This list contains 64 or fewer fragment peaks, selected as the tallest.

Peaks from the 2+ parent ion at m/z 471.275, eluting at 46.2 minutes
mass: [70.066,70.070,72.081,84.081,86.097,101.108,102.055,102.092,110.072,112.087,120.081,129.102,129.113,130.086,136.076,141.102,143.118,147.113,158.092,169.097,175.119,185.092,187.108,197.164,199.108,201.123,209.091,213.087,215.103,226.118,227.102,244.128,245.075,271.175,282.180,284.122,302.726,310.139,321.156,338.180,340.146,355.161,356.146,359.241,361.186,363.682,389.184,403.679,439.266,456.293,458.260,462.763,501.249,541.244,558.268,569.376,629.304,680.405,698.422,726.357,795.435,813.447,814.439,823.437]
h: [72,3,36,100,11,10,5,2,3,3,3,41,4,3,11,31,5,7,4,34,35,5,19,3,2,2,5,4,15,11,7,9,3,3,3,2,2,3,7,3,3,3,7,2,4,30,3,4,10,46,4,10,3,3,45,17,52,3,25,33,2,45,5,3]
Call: KDELPAIR (99%)
PTMs: none | Formula: C41H72N12O13 | Explained intensity: 50% | Bond coverage: 6 of 7 | From protein: Protein disulfide-isomerase 2 (pdi-2, Q17770) | Species: Caenorhabditis elegans | Observed mass: 940.535 Da | Order not shown by the fragments: A6-I7
Peaks accounted for: Imm-K-NH3 (84.081), Imm-P (70.066), y4 (456.293), y7 (813.447), y1 (175.119), y6 (698.422), y5 (569.376), b2-H2O (226.118), Imm-L/I (86.097), a1 (101.108), y4-NH3 (439.266), prec-NH3^2+ (462.763), b2 (244.128), b2-NH3 (227.102), b3-NH3 (356.146), Imm-E (102.055), y1-NH3 (158.092), Imm-R (129.113), y2-NH3 (271.175), Imm-R-NH3 (112.087), internal LPA (282.180), y6-H2O (680.405), b3-H2O (355.161), y3 (359.241), y7-H2O (795.435)

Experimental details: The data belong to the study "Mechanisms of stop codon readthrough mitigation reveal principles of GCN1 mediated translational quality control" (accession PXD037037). Species in the dataset: Caenorhabditis elegans and Homo sapiens. Proteins were subjected to digestion with trypsin. Instrument = Q Exactive HF; fragmentation = HCD.